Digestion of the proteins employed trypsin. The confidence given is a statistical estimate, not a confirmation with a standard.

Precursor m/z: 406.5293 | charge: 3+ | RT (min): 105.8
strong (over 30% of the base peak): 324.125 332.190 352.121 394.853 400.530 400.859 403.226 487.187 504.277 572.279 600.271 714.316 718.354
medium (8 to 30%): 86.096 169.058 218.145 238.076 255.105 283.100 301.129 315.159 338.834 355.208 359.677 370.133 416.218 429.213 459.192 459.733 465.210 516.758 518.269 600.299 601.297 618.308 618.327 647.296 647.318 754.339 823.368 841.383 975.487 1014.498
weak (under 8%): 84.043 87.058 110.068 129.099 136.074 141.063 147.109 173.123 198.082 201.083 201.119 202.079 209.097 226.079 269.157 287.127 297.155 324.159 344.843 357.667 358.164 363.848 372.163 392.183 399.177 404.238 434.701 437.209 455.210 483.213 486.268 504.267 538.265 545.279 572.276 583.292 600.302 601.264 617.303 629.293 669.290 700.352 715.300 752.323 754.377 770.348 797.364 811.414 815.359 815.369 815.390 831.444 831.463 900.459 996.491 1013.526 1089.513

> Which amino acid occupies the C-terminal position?
Lysine, K.

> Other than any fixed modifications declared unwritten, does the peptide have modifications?
Nope.

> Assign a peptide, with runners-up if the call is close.
DAHYLNTANAK
Match confidence: very likely, 90%
Lower-ranked matches: -

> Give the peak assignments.
y2 at 218.145; y3 at 332.190; y4 at 403.226; y5 at 504.277; y6 at 618.327; b3 at 324.125; b4 at 487.187; b5 at 600.271; b6 at 714.316; b6(2+) at 357.667; b7 at 815.369; y2-NH3 at 201.119; y3-NH3 at 315.159; y5-H2O at 486.268; y6-H2O at 600.302; y6-NH3 at 601.297; y9-H2O at 1013.526; y9-NH3 at 1014.498; b2-H2O at 169.058; b7-H2O at 797.364; b7-H2O(2+) at 399.177; b8-H2O(2+) at 434.701; a4 at 459.192; a5 at 572.279; p-H2O(3+) at 400.530; p-NH3(3+) at 400.859; internal-HY at 301.129; internal-AHY at 372.163; imm. L/I at 86.096; imm. H at 110.068; imm. Y at 136.074

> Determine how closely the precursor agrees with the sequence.
The expected m/z is 406.5352, making the error -14.4 ppm.

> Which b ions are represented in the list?
b3, b4, b5, b6 and b7.

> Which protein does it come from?
Biotin carboxylase (EGW01_02270, A0A3N5DD14, Helicobacter pylori), residues 52 to 62 (shared; other genes: 13).

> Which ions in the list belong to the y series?
y2, y3, y4, y5 and y6.